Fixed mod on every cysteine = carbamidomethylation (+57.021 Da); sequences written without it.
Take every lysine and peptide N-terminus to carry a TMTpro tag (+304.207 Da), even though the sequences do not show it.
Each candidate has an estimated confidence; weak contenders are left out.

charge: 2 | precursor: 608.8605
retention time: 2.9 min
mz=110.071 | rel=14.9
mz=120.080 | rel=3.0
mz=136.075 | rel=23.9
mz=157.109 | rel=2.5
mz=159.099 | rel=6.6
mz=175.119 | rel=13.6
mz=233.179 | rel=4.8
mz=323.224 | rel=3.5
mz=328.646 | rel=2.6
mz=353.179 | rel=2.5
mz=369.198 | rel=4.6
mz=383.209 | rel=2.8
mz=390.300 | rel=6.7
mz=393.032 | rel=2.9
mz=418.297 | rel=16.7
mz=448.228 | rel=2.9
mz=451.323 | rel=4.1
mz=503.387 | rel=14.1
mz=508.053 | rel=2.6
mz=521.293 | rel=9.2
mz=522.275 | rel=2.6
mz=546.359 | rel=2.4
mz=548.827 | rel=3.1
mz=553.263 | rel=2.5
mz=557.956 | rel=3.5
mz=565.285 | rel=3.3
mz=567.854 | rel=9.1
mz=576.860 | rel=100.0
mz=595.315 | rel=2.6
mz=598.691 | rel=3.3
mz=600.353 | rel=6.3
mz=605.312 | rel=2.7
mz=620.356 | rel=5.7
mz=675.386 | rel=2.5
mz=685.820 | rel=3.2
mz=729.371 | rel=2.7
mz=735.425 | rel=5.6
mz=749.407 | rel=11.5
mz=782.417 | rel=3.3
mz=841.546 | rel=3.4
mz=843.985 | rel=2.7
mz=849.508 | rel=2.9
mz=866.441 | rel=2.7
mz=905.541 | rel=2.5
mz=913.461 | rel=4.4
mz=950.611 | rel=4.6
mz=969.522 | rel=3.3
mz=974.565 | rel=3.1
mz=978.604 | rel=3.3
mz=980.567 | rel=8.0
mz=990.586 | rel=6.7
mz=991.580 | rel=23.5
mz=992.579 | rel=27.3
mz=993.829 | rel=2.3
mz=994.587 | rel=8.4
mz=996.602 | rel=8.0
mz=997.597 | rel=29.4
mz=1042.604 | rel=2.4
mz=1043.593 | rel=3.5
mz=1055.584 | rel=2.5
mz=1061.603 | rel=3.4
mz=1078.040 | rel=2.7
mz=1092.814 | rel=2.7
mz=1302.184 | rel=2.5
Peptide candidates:
#1 LIM[Oxidation]GIGHR	0.99
PTMs: oxidation on M3; Molecular formula: C47[13C]7H94N14[15N]2O13S; Cleavages seen: 4 of 7; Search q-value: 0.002; Protein match: ATP-citrate synthase (ACLY, P53396); Protein positions: 969-976; Protein's organism: Homo sapiens; Precursor neutral mass: 1215.706 Da
Assigned peaks: 175.119 y1; 369.198 y3; 418.297 b1; 905.541 b6; 1042.604 b7; 157.109 y1-H2O; 522.275 y5-NH3; 735.425 y7-CH4SO; 841.546 b6-CH4SO; 978.604 b7-CH4SO; 390.300 a1; 503.387 a2; 576.860 precursor-CH4SO^2; 110.071 imm. H

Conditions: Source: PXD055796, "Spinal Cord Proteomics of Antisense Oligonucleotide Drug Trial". The specimen is from Homo sapiens. Conditions of this sample: run type: fraction series; material: spinal cord tissue; extract: high-pH reversed-phase peptide fraction; fraction: 28. Digestion of the proteins employed trypsin. Acquired on Orbitrap Astral with HCD.